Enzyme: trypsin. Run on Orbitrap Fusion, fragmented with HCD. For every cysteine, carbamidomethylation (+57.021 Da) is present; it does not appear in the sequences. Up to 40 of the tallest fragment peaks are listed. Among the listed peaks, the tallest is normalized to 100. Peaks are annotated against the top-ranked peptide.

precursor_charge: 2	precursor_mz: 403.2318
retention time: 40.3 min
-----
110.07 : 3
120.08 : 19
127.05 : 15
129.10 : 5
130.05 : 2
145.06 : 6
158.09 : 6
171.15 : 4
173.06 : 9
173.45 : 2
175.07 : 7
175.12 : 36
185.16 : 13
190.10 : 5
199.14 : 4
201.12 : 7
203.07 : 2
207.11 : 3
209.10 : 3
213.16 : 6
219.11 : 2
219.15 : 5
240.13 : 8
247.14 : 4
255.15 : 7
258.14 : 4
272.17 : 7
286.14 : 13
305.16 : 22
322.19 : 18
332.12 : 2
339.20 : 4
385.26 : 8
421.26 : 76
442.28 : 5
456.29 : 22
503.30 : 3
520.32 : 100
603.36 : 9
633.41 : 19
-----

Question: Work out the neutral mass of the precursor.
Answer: It is 804.449 Da, since (m/z − 1.00728) × 2 gives that value.

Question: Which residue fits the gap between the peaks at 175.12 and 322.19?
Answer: The peaks are 147.07 apart, matching phenylalanine (F) with residue mass 147.07.

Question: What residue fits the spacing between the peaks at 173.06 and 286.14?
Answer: For a gap of 113.08, the match is leucine or isoleucine (L/I), with residue mass 113.08.

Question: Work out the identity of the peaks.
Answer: 175.12 = y1 +R, 322.19 = y2 +F, 421.26 = y3 +V, 520.32 = y4 +V, 633.41 = y5 +I, 173.06 = b2 +GD, 286.14 = b3 +I, 158.09 = y1-NH3, 305.16 = y2-NH3, 503.30 = y4-NH3, 145.06 = a2, 258.14 = a3, 171.15 = internal-VV-CO, 185.16 = internal-IV-CO, 199.14 = internal-VV, 213.16 = internal-IV, 219.15 = internal-VF-CO, 247.14 = internal-VF, 120.08 = imm F

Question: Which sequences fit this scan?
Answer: {"GDIVVFR": 0.99}

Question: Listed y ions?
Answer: y1, y2, y3, y4 and y5.

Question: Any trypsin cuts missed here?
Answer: None were missed.

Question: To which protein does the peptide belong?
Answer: Signal peptidase I (lepB, A0A2D3W5U7, Sulfurospirillum cavolei), residues 90 to 96 (other genes whose proteins hold it: 1).